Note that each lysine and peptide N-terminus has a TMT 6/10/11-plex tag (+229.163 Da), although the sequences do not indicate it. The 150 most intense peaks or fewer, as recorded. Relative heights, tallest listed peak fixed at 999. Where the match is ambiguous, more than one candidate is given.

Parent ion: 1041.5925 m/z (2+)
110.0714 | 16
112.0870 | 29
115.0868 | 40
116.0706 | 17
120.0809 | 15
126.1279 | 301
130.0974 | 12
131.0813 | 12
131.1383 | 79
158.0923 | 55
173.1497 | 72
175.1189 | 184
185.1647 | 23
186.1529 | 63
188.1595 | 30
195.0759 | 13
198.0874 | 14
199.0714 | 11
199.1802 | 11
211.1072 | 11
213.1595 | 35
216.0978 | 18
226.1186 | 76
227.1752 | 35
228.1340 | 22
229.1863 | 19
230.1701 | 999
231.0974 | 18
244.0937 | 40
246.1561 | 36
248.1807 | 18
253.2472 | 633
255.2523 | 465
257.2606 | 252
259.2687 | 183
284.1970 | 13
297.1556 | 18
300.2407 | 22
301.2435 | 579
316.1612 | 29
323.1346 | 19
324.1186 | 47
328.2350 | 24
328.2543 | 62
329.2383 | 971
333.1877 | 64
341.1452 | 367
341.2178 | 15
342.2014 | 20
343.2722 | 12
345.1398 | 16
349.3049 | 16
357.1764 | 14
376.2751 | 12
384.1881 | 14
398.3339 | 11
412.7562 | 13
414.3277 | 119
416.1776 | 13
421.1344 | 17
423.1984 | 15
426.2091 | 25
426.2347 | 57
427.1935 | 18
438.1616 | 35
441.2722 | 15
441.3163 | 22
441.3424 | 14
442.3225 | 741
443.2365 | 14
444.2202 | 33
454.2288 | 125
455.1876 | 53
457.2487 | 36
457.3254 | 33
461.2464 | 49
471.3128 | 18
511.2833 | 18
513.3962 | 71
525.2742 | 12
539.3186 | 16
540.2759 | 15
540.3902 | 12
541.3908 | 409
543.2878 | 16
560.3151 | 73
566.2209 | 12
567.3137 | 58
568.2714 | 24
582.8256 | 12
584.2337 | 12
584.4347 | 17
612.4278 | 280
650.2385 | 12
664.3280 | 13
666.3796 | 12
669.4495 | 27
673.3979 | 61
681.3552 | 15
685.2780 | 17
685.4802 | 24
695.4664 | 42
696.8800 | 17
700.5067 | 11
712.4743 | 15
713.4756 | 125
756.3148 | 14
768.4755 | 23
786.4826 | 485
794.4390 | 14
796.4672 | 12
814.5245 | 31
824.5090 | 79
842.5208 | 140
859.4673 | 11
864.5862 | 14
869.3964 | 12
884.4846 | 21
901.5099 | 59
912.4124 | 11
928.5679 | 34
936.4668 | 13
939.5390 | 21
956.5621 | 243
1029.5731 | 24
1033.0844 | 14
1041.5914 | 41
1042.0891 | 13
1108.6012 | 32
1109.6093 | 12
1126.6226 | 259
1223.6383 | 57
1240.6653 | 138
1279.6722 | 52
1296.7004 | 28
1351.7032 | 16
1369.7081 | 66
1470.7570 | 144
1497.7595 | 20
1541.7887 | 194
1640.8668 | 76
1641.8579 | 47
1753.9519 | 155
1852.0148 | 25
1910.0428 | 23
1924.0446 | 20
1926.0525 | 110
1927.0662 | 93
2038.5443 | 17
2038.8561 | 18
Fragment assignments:
175.1189: y1+
246.1561: y2+
333.1877: y3+
461.2464: y4+
560.3151: y5+
673.3979: y6+
786.4826: y7+
901.5099: y8+
1029.5731: y9+
1126.6226: y10+
1240.6653: y11+
1369.7081: y12+
1470.7570: y13+
1541.7887: y14+
1640.8668: y15+
1753.9519: y16+
329.2383: b1+
442.3225: b2+
541.3908: b3+
612.4278: b4+
713.4756: b5+
842.5208: b6+
956.5621: b7+
1296.7004: b10+
158.0923: y1-NH3+
316.1612: y3-NH3+
443.2365: y4-H2O+
444.2202: y4-NH3+
543.2878: y5-NH3+
768.4755: y7-H2O+
884.4846: y8-NH3+
1108.6012: y10-H2O+
1223.6383: y11-NH3+
1351.7032: y12-H2O+
695.4664: b5-H2O+
824.5090: b6-H2O+
939.5390: b7-NH3+
1279.6722: b10-NH3+
301.2435: a1+
414.3277: a2+
513.3962: a3+
584.4347: a4+
685.4802: a5+
814.5245: a6+
928.5679: a7+
1033.0844: p-NH3++
1041.5914: p++
185.1647: internal IV-CO
198.0874: internal QS-H2O
199.1802: internal II-CO
213.1595: internal IV
216.0978: internal QS
226.1186: internal PQ
227.1752: internal II
228.1340: internal VQ
231.0974: internal TE
244.0937: internal EN
284.1970: internal IVA
323.1346: internal ENP-H2O
341.1452: internal ENP
341.2178: internal IVQ
342.2014: internal DII
345.1398: internal TEN
357.1764: internal QDI
416.1776: internal ATEN
441.2722: internal DIIV
454.2288: internal PQDI
455.1876: internal NPQD
567.3137: internal PQDII
666.3796: internal PQDIIV
112.0870: R-NH3 immonium
230.1701: intact tag
126.1279: reporter ion
131.1383: reporter ion
1042.0891: p++ isotope
1109.6093: y10-H2O+ isotope
1641.8579: y15+ isotope
Putative peptide: VIVATENPQDIIVQSAR
P(correct): 99%
Modified residues: only the fixed ones
Theoretical neutral mass: 2081.1684 Da
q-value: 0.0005
Neutral mass: 2081.170 Da
Order not fixed by the main ion series: none

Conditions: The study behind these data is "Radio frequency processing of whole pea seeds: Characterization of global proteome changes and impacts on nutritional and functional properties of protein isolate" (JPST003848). Taxonomy: Lathyrus oleraceus subsp. oleraceus. The sample: material: seed protein isolate. Enzyme used for proteolysis: trypsin. Run on Q Exactive.